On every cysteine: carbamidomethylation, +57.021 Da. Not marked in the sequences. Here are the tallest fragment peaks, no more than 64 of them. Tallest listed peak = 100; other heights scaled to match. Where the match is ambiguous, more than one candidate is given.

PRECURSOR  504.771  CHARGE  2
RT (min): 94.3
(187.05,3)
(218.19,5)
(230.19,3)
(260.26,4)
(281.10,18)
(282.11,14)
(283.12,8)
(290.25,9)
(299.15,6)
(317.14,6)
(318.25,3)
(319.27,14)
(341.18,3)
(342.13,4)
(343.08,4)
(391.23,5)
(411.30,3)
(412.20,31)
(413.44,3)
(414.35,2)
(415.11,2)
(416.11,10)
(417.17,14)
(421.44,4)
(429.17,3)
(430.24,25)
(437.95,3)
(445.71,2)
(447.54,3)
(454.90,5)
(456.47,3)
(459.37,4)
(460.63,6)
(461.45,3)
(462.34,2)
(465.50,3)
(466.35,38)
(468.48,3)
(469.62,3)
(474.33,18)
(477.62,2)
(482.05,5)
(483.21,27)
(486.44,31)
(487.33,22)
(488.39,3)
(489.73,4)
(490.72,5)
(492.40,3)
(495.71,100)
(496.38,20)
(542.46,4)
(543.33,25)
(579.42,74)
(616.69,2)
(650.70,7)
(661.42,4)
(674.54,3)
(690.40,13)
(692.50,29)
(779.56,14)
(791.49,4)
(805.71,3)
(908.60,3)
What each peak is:
* 218.19 = y2 +AK
* 319.27 = y3 +T
* 466.35 = y4 +F
* 579.42 = y5 +I
* 290.25 = y5(2+)
* 692.50 = y6 +L
* 779.56 = y7 +S
* 908.60 = y8 +E
* 230.19 = b2 +[Carbamyl]-GE
* 317.14 = b3 +S
* 430.24 = b4 +L
* 543.33 = b5 +I
* 690.40 = b6 +F
* 791.49 = b7 +T
* 674.54 = y6-18
* 299.15 = b3-18
* 412.20 = b4-18
* 495.71 = p-18(2+)
ID: [Carbamyl]-GESLIFTAK
Conf.: 90%
Alternatives: none
Modified residues: carbamylation on the N-terminus; Elemental formula: C45H73N11O15; Theoretical neutral mass: 1007.5288 Da; Backbone bonds with an ion: 7 of 8; Order taken from the database: A8-K9

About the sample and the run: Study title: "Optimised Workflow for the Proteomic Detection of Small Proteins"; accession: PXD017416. Biological source: Bacillus subtilis subsp. subtilis str. 168. Conditions of this sample: strain: 168 trp+; material: cells; extract: Lys-C digest; method: LTQ Orbitrap Elite, CID. Fragmentation by CID. The fragment scans are low resolution (about ±0.5 m/z).